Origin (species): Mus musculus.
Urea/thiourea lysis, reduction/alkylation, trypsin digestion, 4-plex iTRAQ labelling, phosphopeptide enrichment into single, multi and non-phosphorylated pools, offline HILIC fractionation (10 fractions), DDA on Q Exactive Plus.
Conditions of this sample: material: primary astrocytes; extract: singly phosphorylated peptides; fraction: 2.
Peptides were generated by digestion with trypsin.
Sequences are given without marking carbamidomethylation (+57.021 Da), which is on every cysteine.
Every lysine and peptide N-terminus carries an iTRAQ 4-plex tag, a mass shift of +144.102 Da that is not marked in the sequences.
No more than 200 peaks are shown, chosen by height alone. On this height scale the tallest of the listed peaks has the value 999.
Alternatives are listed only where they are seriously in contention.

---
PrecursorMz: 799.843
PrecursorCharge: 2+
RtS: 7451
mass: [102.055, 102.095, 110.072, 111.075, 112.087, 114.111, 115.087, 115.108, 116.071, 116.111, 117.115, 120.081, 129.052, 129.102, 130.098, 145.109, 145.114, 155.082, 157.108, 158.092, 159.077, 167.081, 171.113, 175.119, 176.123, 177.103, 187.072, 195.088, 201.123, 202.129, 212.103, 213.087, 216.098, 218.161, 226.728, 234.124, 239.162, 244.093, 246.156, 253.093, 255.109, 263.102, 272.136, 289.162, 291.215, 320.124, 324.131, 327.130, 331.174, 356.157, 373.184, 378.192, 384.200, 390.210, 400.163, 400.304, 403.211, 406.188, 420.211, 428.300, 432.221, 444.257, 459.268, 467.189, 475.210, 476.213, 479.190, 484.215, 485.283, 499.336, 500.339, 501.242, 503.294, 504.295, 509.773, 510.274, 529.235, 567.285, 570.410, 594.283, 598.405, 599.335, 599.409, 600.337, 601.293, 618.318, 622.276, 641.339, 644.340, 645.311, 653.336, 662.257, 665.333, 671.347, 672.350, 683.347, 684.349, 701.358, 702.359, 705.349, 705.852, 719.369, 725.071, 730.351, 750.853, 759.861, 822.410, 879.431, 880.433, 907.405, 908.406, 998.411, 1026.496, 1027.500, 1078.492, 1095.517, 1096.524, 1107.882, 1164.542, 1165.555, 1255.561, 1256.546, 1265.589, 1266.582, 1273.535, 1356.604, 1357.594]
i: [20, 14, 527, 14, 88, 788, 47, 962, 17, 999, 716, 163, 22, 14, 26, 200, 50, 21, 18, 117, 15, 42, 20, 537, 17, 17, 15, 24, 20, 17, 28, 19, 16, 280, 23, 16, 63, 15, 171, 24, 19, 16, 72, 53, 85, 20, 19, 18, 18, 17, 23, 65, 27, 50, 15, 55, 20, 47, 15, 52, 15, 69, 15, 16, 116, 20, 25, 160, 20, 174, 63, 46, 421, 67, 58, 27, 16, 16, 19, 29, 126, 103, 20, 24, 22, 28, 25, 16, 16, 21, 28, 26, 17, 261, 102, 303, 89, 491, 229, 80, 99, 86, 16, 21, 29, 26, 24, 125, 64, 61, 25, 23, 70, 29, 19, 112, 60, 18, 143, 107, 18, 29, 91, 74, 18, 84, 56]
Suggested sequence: TCS(+79.97)FGGFDLTNR
P(correct): 99%
Other candidates: none
Modifications: phosphorylation on S3
Theoretical neutral mass: 1597.6718 Da
Cleavages seen: 10 of 11
Protein: SAM and SH3 domain-containing protein 1 (Sash1, P59808)
Location: 398-409
Precursor neutral mass: 1597.671 Da
Annotation: 175.119: y1, 289.162: y2, 390.210: y3, 503.294: y4, 618.318: y5, 822.410: y7, 879.431: y8, 1026.496: y9, 246.156: b1, 406.188: b2, 157.108: y1-H2O, 158.092: y1-NH3, 272.136: y2-NH3, 373.184: y3-NH3, 485.283: y4-H2O, 601.293: y5-NH3, 1095.517: y10-H3PO4, 1255.561: y11-H3PO4, 475.210: b3-H3PO4, 622.276: b4-H3PO4, 998.411: b8-H3PO4, 218.161: a1, 378.192: a2, 750.853: prec-H3PO4++, 320.124: internal GFD, 112.087: immonium R-NH3, 120.081: immonium F, 145.109: intact tag, 114.111: reporter, 115.108: reporter, 116.111: reporter, 117.115: reporter, 176.123: y1 isotope, 476.213: b3-H3PO4 isotope, 504.295: y4 isotope, 880.433: y8 isotope, 1027.500: y9 isotope, 1096.524: y10-H3PO4 isotope